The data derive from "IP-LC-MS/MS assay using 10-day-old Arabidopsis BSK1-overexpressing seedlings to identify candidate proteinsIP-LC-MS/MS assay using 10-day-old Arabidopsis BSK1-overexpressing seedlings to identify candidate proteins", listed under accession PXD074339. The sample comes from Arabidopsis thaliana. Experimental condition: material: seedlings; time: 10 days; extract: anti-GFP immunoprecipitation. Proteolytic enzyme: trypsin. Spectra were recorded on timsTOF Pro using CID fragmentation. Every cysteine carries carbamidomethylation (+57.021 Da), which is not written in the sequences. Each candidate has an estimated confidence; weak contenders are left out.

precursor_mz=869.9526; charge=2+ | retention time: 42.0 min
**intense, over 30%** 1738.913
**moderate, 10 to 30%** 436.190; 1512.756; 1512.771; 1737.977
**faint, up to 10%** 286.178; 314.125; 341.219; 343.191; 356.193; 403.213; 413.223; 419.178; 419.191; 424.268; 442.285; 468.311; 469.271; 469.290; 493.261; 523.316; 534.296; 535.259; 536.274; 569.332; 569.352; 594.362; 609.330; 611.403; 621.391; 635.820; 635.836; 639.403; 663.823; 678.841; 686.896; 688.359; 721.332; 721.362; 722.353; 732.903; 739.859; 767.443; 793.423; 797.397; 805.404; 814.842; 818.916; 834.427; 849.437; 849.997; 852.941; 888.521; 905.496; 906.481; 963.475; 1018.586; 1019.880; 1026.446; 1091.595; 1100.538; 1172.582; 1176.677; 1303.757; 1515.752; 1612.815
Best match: LINQVAHEIWVCEK (0.99)
Molecular formula: C78H123N21O22S
Calculated mass: 1737.8872 Da
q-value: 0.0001
Protein match: ABC transporter F family member 1 (ABCF1, Q9FJH6)
Location: 557-570
Protein's organism: Arabidopsis thaliana
Measured neutral mass: 1737.891 Da
Order not fixed by the main ion series: V5-A6, C12-K14
Assignments:
mz,ion
436.190,y3+
535.259,y4+
721.332,y5+
834.427,y6+
963.475,y7+
1100.538,y8+
635.820,y10++
1512.756,y12+
341.219,b3+
469.271,b4+
905.496,b8+
1018.586,b9+
1738.913,p+